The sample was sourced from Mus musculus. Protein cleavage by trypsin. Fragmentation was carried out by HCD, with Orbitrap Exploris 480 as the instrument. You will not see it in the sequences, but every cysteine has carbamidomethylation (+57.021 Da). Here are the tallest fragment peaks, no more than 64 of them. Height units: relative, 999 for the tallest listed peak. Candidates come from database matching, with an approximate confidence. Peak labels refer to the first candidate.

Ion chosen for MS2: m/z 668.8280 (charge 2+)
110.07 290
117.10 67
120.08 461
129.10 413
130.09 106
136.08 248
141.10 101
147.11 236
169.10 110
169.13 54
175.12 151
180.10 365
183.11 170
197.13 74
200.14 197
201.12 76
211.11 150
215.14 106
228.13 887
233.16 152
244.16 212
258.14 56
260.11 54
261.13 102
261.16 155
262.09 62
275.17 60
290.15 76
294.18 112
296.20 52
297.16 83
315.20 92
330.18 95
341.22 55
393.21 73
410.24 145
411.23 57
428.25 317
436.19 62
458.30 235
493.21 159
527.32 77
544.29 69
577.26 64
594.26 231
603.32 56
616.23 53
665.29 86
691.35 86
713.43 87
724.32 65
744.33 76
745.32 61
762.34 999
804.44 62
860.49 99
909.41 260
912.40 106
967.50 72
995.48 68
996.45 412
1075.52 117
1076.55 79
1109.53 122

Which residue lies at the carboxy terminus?
K (lysine).

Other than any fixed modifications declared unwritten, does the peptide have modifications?
Yes, it carries deamidation on Q11.

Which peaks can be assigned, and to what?
imm F: 120.08
y1-H2O: 129.10
y1-NH3: 130.09
internal-PA-CO: 141.10
y1: 147.11
internal-PA: 169.10
internal-IS-H2O: 183.11
a2: 200.14
internal-IS: 201.12
b2-NH3: 211.11
b2: 228.13
y2-H2O: 258.14
b3: 341.22
b4-H2O: 410.24
b4: 428.25
y3: 436.19
y4: 493.21
y5: 594.26
y6: 665.29
y7-H2O: 744.33
y7-NH3: 745.32
y7: 762.34
y8: 909.41
y9: 996.45
y10: 1109.53

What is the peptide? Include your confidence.
LNISFPATGCQ[+0.9840]K (firm, 98%)

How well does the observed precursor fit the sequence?
The calculated m/z is 668.8319, so the error is -5.9 ppm.